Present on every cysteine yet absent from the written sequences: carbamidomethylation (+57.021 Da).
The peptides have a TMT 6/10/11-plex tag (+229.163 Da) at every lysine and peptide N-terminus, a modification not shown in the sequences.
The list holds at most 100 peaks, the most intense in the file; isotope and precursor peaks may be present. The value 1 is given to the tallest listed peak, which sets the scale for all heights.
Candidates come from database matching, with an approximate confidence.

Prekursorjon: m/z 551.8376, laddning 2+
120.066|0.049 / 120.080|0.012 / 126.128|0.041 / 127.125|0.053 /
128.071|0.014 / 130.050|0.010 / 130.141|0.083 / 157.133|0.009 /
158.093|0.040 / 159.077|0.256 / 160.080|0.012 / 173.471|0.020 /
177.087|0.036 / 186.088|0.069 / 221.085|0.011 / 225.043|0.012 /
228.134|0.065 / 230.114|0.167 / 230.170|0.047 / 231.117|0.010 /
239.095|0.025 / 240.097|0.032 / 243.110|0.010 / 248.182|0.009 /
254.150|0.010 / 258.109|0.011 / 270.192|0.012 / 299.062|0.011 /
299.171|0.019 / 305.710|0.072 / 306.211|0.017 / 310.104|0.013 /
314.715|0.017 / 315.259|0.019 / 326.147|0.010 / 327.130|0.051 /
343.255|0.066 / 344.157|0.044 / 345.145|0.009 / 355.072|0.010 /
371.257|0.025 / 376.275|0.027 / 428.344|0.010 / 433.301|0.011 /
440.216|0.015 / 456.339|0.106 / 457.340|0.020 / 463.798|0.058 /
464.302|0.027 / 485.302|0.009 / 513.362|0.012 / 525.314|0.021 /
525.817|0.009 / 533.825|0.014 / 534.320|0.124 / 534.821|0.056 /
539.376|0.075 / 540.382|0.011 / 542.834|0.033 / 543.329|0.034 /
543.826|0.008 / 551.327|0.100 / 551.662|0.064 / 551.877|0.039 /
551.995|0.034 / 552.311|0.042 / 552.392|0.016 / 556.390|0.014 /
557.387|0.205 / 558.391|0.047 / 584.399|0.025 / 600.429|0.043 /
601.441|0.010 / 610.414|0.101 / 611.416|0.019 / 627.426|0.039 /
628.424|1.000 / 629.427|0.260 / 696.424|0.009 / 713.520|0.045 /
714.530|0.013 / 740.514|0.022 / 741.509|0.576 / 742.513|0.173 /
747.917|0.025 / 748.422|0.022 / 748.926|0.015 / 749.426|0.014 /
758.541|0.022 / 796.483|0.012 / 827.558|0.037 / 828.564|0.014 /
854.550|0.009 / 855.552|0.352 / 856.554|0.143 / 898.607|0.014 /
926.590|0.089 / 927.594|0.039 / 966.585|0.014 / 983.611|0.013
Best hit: LITAINAGT
Match confidence: almost certain, 99%
PTMs: only the fixed ones | Elemental formula: C46[13C]4H88N11[15N]O15 | Intensity explained: 76% | Backbone bonds with an ion: 8 of 8 | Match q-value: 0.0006 | Specificity: one end was not made by the enzyme | Order not shown by the fragments: none
Interpreted peaks: b4 at 628.424, b5 at 741.509, b6 at 855.552, b4 iso1 at 629.427, y2-H2O at 159.077, b3 at 557.387, b5 iso1 at 742.513, y3-H2O at 230.114, b6 iso1 at 856.554, b2 at 456.339, b4-H2O at 610.414, b7 at 926.590, reporter at 130.141, b3-H2O at 539.376, internal NA at 186.088, b1 at 343.255, internal IN at 228.134, reporter at 127.125, y1 at 120.066, b3 iso1 at 558.391, cleaved tag at 230.170, y4-H2O at 344.157, a4 at 600.429, reporter at 126.128, internal NA-CO at 158.093, b7 iso1 at 927.594, a6 at 827.558, y2 at 177.087, precursor-NH3^2 at 543.329, precursor-H2O^2 at 542.834, b2 iso1 at 457.340, b4-H2O iso1 at 611.416, internal AIN at 299.171, a1 at 315.259, b8-NH3 at 966.585, a6 iso1 at 828.564, b8 at 983.611, y2-H2O iso1 at 160.080, b3-H2O iso1 at 540.382, y3-H2O iso1 at 231.117, internal NAG at 243.110, a2 at 428.344, y4-NH3 at 345.145, precursor-NH3^2 iso1 at 543.826

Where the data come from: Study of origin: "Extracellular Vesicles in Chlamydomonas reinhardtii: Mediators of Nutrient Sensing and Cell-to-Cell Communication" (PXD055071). The sample was taken from Chlamydomonas reinhardtii. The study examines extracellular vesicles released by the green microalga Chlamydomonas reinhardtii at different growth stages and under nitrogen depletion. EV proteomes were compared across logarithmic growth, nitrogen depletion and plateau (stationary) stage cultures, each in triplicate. Sample details: material: extracellular vesicles from culture medium. The peptides come from proteins digested with trypsin. Measured on Orbitrap Fusion (HCD).